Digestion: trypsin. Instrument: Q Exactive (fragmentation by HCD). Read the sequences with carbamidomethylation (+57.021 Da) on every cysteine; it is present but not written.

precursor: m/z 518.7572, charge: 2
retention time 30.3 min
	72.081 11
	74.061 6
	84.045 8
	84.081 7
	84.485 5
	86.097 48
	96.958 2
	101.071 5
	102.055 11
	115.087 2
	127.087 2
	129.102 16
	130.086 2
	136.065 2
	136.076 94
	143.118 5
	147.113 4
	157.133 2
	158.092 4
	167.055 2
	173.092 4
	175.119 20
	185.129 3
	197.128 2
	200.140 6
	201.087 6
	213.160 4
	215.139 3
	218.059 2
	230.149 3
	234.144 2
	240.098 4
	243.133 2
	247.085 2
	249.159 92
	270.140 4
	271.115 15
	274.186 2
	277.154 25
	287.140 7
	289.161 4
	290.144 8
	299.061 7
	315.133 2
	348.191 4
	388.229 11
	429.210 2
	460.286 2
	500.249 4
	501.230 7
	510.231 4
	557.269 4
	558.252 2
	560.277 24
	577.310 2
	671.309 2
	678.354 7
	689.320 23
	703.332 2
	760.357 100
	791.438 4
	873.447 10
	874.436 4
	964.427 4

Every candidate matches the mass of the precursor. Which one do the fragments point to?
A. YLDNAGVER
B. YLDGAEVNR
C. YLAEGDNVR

YLAEGDNVR, choice C. The b and y ion matches total 4 for A, 6 for B and 9 for C.

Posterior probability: 0.99
Fragment annotation:
y1 +R: 175.119
y2 +V: 274.186
y3 +N: 388.229
y5 +GD: 560.277
y6 +E: 689.320
y7 +A: 760.357
y8 +L: 873.447
b2 +YL: 277.154
b3 +A: 348.191
y1-NH3: 158.092
y6-H2O: 671.309
a2: 249.159
int. LA-CO: 157.133
int. AE-CO: 173.092
int. LA: 185.129
int. AE: 201.087
immonium V: 72.081
immonium E-H2O: 84.045
immonium L/I: 86.097
immonium E: 102.055
immonium Y: 136.076